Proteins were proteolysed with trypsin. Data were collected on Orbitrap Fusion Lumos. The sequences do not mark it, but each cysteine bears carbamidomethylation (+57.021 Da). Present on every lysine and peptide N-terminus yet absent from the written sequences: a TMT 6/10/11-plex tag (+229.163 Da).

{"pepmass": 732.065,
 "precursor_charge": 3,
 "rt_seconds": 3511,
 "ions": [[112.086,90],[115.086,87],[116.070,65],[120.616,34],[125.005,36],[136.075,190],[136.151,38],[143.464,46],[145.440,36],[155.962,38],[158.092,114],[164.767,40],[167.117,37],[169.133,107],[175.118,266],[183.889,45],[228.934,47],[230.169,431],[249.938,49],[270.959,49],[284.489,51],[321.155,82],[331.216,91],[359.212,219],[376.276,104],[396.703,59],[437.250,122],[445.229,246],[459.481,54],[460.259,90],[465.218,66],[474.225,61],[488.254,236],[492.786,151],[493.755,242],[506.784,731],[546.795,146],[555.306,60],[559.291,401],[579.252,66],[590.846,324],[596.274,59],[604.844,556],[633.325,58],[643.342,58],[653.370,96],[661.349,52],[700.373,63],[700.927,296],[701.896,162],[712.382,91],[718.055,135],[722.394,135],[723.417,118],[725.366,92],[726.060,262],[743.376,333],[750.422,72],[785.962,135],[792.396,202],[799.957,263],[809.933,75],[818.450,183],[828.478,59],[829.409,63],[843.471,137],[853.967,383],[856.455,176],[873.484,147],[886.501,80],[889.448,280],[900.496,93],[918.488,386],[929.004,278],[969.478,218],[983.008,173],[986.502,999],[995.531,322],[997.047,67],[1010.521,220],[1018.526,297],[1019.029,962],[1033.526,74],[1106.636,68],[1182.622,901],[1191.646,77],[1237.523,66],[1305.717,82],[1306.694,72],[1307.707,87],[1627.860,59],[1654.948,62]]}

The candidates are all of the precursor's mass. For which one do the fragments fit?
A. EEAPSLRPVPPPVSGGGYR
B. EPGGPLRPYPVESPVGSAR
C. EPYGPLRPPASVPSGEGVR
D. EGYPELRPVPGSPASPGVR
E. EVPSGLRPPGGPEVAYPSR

Final answer: A, EEAPSLRPVPPPVSGGGYR. Totals of matched b and y ions: 27 for A, 4 for B, 7 for C, 4 for D and 5 for E.

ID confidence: 0.99
Annotated peaks:
  986.502 y10+
  1182.622 y12+
  506.784 b7++
  604.844 b9++
  230.169 whole tag
  559.291 b3+
  918.488 y18++
  853.967 y17++
  743.376 b5+
  995.531 b7-NH3+
  889.448 y9+
  929.004 b17++
  175.118 y1+
  799.957 b13++
  726.060 precursor-H2O+++
  445.229 y9++
  493.755 y10++
  488.254 b2+
  359.212 b1+
  969.478 y10-NH3+
  792.396 y8+
  136.075 immonium Y
  818.450 y16++
  856.455 b6+
  701.896 b11++
  546.795 b8-NH3++
  843.471 b14++
  158.092 y1-NH3+
  653.370 b10++
  900.496 b16++
  725.366 b5-H2O+
  331.216 a1+
  112.086 immonium R-NH3
  460.259 a2+
  321.155 y2-NH3+
  1191.646 b9-NH3+
  809.933 y16-NH3++
  750.422 b12++
  579.252 y6-NH3+
  555.306 b8++
  396.703 y8++
  596.274 y6+
  661.349 y13-NH3++